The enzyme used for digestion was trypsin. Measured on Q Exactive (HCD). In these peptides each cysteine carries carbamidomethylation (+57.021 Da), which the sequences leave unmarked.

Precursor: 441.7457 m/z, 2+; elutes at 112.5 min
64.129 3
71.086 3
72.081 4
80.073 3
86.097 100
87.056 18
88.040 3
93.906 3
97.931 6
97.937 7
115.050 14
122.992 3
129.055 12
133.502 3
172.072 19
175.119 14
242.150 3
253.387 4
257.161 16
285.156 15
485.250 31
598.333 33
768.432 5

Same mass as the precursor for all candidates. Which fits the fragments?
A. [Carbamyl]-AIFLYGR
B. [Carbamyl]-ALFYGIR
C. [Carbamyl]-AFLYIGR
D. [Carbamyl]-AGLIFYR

Option D. Tally of matched b and y ions: 3 for A, 3 for B, 3 for C and 6 for D.

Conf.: 85%
Peak identities:
86.097: imm L/I
598.333: y4
485.250: y3
172.072: b2
87.056: a1
257.161: a3
285.156: b3
115.050: b1
175.119: y1